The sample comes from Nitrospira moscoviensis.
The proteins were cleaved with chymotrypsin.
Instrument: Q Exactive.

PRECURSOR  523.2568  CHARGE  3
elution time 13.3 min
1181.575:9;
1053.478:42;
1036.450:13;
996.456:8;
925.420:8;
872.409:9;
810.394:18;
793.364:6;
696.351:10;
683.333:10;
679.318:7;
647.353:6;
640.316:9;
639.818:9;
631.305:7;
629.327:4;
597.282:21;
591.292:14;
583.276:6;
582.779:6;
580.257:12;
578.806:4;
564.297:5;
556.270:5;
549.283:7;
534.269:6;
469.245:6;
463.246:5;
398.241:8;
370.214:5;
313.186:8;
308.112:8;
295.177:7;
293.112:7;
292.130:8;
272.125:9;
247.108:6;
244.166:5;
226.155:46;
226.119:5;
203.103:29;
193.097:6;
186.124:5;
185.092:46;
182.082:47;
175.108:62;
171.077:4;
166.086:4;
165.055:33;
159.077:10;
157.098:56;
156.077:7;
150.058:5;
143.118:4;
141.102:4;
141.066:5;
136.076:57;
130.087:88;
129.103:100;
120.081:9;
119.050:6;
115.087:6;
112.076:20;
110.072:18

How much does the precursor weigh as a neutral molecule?
Mass (neutral) 1566.749 Da, computed as (m/z − 1.00728) × 3.

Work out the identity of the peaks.
182.08: y1 +Y; 597.28: y4 +RMQ; 696.35: y5 +V; 810.39: y6 +N; 925.42: y7 +D; 996.46: y8 +A; 1053.48: y9 +G; 1181.58: y10 +K; 591.29: y10++; 639.82: y11++ +P; 683.33: y12++ +S; 203.10: b2 +TT; 872.41: b9; 564.30: b11++ +VR; 292.13: y2-H2O; 293.11: y2-NH3; 580.26: y4-NH3; 679.32: y5-NH3; 793.36: y6-NH3; 1036.45: y9-NH3; 582.78: y10-NH3++; 631.31: y11-NH3++; 185.09: b2-H2O; 272.13: b3-H2O; 175.11: a2; 186.12: int KG; 226.16: int PK; 295.18: int SPK-H2O; 313.19: int SPK; 469.25: int PKGAD; 136.08: immonium Y; 583.28: y10-NH3++ isotope; 640.32: y11++ isotope

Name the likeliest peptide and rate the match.
TTSPKGADNVRMQY
Estimated confidence: 0.99

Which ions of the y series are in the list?
y1, y4, y5, y6, y7, y8, y9, y10, y11 and y12.